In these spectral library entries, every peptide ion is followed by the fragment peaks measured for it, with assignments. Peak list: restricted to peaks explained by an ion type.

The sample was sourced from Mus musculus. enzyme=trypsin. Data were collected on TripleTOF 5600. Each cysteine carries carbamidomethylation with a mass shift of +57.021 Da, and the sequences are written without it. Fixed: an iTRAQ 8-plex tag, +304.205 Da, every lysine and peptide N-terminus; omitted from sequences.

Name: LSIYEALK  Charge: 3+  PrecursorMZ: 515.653
[102.0562, 5] <immonium E>
[136.0773, 79] <immonium Y>
[265.1205, 10] <int(YE-CO)>
[293.1163, 14] <int(YE)>
[305.2122, 26] <tag ion>
[390.3021, 7] <a1>
[418.2977, 48] <b1>
[451.3188, 100] <y1>
[477.3335, 6] <a2>
[487.3200, 57] <b2-H2O>
[505.3282, 72] <b2>
[564.4033, 28] <y2>
[590.4212, 19] <a3>
[600.4047, 36] <b3-H2O>
[618.4155, 56] <b3>
[635.4403, 30] <y3>
[753.4869, 6] <a4>
[781.4787, 31] <b4>
[910.5224, 35] <b5>
[981.5563, 18] <b6>
Est. probability: 99%